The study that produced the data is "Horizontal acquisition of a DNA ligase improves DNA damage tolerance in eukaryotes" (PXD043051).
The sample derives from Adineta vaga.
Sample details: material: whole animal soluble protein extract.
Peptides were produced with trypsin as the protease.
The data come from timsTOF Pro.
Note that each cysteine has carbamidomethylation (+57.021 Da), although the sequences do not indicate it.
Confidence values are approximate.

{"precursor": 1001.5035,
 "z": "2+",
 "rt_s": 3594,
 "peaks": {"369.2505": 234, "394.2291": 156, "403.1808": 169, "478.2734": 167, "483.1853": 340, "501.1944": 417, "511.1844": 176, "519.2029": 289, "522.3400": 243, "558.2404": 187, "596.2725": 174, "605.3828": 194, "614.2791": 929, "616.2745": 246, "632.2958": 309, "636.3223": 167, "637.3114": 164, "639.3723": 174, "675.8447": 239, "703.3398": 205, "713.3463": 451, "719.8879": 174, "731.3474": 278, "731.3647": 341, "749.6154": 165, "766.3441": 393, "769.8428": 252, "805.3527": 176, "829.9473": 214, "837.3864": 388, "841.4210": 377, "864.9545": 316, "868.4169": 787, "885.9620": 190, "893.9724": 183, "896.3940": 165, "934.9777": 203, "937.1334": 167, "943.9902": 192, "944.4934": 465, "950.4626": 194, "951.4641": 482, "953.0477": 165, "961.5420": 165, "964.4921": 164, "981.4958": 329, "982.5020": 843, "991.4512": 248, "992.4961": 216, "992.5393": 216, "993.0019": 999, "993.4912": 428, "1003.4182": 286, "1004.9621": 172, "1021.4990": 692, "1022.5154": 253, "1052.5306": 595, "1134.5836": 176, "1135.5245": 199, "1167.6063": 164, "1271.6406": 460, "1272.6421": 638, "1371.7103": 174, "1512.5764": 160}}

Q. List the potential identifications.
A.
* DTQSSLVHIALACEGVSSK	99%

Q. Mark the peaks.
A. 369.2505 (IALA internal), 501.1944 (b5-18), 519.2029 (b5), 614.2791 (b6-18), 632.2958 (b6), 636.3223 (y12(2+)), 713.3463 (b7-18), 731.3647 (b7), 766.3441 (y7), 837.3864 (y8), 841.4210 (b16(2+)), 868.4169 (b8), 934.9777 (y18-18(2+)), 943.9902 (y18(2+)), 950.4626 (y9), 964.4921 (b9-17), 981.4958 (b9), 992.4961 (prec-18(2+)), 993.0019 (prec-17(2+)), 1021.4990 (y10), 1052.5306 (b10), 1134.5836 (y11), 1271.6406 (y12), 1272.6421 (y12 M+1)

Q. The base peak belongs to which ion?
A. The ion prec-17(2+) accounts for m/z 993.0019: the whole peptide after loss of ammonia.